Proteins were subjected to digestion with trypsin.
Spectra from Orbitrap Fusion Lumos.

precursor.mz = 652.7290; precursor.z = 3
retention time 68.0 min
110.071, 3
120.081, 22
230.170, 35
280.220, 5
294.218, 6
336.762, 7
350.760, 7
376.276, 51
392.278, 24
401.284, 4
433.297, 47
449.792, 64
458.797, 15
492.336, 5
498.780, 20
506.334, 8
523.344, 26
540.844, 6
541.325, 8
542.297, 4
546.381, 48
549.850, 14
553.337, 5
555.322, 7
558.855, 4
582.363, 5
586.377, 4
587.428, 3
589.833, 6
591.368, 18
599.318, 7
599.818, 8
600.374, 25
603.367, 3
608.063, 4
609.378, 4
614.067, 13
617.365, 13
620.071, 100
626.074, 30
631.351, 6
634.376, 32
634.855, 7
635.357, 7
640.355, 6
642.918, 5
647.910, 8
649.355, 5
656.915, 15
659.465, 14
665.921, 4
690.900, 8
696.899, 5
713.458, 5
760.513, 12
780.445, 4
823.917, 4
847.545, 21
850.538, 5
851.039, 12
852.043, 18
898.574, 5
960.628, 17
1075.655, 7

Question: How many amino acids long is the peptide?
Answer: A total of 11 residues.

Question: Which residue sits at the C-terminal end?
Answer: K, lysine.

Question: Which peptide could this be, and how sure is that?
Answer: (tmt)-K(tmt)LT(ph)DISTIIGK(tmt)
P(correct): 99%

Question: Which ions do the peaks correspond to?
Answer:
intact tag	230.170
b1^2	294.218
b2^2	350.760
y1	376.276
b3-H3PO4^2	392.278
y2	433.297
b4-H3PO4^2	449.792
b4^2	498.780
b5-H3PO4^2	506.334
y3	546.381
b6-H3PO4^2	549.850
b5^2	555.322
b1	587.428
b6-H2O^2	589.833
b7-H3PO4^2	600.374
p-H3PO4^3	620.071
b7-H2O^2	640.355
b7^2	649.355
b8-H3PO4^2	656.915
y4	659.465
b8-H2O^2	696.899
b9-H3PO4^2	713.458
y5	760.513
y6	847.545
b4-H3PO4	898.574
y7	960.628
y8	1075.655